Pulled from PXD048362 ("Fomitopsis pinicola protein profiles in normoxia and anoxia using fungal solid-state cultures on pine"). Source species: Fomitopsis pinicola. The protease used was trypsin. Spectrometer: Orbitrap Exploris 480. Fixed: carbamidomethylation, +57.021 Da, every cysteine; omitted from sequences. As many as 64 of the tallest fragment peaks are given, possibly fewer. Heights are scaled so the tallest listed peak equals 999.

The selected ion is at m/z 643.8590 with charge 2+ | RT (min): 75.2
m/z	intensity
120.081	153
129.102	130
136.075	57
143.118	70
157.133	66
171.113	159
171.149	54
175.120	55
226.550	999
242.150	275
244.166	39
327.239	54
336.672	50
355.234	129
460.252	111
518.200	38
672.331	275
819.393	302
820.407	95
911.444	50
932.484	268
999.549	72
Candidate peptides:
  GIAILFPDTSPR (prob. 99%)
PTMs: none | Chemical formula: C59H95N15O17 | Monoisotopic mass: 1285.7030 Da | Cleavages seen: 7 of 11 | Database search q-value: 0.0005 | Neutral mass: 1285.703 Da | Termini: one end was not made by the enzyme | Residues whose order the peaks leave open: G1-I2, P7-D8, T9-P11
Ions assigned: 120.081 [Imm-F] | 143.118 [a2] | 171.113 [b2] | 175.120 [y1] | 242.150 [b3] | 327.239 [a4] | 336.672 [y6^2] | 355.234 [b4] | 460.252 [y4] | 672.331 [y6] | 819.393 [y7] | 932.484 [y8]